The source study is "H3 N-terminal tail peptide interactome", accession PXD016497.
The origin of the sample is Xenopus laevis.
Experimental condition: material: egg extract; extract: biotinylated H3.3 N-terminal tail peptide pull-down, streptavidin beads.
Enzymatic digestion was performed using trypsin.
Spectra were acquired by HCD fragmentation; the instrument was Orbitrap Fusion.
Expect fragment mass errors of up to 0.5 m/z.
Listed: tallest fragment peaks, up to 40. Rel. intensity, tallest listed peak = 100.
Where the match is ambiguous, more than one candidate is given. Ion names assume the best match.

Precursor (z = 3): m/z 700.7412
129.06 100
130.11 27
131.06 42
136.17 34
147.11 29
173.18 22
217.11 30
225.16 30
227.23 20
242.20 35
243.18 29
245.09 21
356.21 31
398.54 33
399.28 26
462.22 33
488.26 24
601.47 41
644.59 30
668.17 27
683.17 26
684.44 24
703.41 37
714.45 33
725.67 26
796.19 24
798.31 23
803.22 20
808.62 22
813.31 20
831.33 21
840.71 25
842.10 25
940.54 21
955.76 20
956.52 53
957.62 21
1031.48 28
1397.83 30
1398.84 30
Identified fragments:
y1 +K: 147.11
y4 +ELV: 488.26
y5 +L: 601.47
y6 +I: 714.45
y8 +NQ: 956.52
y13: 1397.83
y15++ +KV: 813.31
b2 +LQ: 242.20
b6: 703.41
b10: 1031.48
y1-H2O: 129.06
b2-NH3: 225.16
b15-H2O++ or b15-NH3++: 798.31
y8 iso1: 957.62
y13 iso1: 1398.84
Proposed sequence: LQSFKVPSSGINQILELVK (confident)
Modified residues: none
Monoisotopic mass: 2099.1990 Da
Precursor error: +1.3 ppm
Cleavages seen: 9 of 18
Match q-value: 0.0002
Neutral mass: 2099.202 Da
Order not fixed by the main ion series: L1-Q2, S3-F4, K5-V6, P7-G10, N12-Q13, E16-V18